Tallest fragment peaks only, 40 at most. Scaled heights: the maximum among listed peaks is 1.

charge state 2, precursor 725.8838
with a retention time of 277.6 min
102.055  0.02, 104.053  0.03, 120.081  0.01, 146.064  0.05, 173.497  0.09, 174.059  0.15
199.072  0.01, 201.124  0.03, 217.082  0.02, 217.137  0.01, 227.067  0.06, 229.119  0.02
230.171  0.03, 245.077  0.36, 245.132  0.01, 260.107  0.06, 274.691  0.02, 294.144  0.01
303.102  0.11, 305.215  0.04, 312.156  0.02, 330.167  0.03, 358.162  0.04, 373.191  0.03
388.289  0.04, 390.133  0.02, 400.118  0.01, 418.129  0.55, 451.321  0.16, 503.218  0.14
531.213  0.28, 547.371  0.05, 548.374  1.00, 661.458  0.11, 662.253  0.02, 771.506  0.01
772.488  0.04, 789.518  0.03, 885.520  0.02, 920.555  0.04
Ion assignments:
451.32: y1
548.37: y2
661.46: y3
789.52: y4
920.56: y5
174.06: b1
303.10: b2
418.13: b3
531.21: b4
662.25: b5
771.51: y4-H2O
772.49: y4-NH3
400.12: b3-H2O
146.06: a1
390.13: a3
503.22: a4
201.12: int(DI-CO)
217.08: int(ED-CO)
217.14: int(IM-CO)
227.07: int(ED-H2O)
229.12: int(DI)
245.08: int(ED)
245.13: int(IM)
260.11: int(MQ)
358.16: int(EDI)
373.19: int(IMQ)
102.06: immonium E
104.05: immonium M
305.22: cleaved tag
Shortlist:
1. (ac)-MEDIMQLPK(tmtpro), firm
Calculated mass: 1449.7532 Da | Explained intensity: 91% | Backbone bonds with an ion: 8 of 8 | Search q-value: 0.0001 | From protein: Replication protein A 14 kDa subunit (Rpa3, Q9CQ71) | Residues: 1-9 | Organism: Mus musculus | Observed mass: 1449.753 Da | Order taken from the database: none

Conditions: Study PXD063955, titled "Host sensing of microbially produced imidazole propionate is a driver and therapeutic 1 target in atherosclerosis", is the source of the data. Derived from Mus musculus. The digesting enzyme was trypsin. Run on Orbitrap Fusion, fragmented with HCD.